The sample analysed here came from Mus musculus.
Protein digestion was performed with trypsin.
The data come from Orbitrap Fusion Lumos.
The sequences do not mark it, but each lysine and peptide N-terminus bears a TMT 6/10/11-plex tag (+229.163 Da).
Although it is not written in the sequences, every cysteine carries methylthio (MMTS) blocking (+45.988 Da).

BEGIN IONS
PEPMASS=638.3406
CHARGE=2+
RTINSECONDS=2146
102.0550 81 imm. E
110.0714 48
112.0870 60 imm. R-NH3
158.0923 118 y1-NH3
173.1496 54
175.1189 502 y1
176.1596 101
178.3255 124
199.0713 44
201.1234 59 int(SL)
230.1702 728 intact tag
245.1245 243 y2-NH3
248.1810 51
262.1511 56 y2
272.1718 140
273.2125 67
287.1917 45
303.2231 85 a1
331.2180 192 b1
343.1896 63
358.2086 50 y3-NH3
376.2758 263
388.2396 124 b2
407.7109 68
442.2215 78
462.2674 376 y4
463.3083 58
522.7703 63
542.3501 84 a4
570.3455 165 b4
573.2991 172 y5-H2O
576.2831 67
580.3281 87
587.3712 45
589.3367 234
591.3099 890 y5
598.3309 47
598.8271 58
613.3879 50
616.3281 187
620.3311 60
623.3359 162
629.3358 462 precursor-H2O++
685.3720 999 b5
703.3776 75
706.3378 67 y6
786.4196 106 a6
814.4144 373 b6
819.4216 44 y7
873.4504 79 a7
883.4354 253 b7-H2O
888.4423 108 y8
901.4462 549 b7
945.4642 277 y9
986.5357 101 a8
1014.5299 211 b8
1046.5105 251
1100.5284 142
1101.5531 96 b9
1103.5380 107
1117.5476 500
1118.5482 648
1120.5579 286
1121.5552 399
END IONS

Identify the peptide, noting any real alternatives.
TGS(-h2o)LDESLSR
Reliability: 90%
Lower-ranked matches: -

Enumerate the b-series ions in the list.
b1, b2, b4, b5, b6, b7, b8 and b9.

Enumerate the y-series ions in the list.
y1, y2, y4, y5, y6, y7, y8 and y9.

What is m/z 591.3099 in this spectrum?
Peak at m/z 591.3099, assigned y5: the last 5 residues (ESLSR), charge 1+.